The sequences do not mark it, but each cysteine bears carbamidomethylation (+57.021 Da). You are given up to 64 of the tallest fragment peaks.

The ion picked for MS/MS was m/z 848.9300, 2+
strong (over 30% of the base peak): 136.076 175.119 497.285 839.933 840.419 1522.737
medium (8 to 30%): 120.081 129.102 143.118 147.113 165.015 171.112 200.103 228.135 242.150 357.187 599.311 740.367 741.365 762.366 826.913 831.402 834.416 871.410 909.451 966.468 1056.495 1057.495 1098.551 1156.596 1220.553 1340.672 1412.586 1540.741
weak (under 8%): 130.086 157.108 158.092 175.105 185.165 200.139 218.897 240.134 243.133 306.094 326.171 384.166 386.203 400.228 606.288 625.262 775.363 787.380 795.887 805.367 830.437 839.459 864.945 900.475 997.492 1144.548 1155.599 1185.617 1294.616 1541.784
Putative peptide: RAELETSISSGYLDR
Certainty: confident
Other candidates: none in contention
Modified residues: none; Explained intensity: 48%; Bond coverage: 8 of 14
Ion assignments:
m/z 136.076: imm Y
m/z 157.108: y1-H2O
m/z 158.092: y1-NH3
m/z 175.119: y1
m/z 243.133: int(EL)
m/z 357.187: b3
m/z 386.203: y3-NH3
m/z 599.311: b5
m/z 606.288: y5-NH3
m/z 762.366: y14-NH3(2+)
m/z 787.380: b7
m/z 839.933: precursor-H2O(2+)
m/z 840.419: precursor-NH3(2+)
m/z 900.475: b8
m/z 997.492: y9
m/z 1098.551: y10
m/z 1294.616: b12
m/z 1340.672: y12
m/z 1522.737: b14
m/z 1540.741: y14

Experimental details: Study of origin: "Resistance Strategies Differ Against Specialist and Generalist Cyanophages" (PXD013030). Recorded for this sample: organism: Synechococcus; treatment: cyanophage infection. Proteins were subjected to digestion with trypsin. Recorded with HCD fragmentation (instrument: Q Exactive).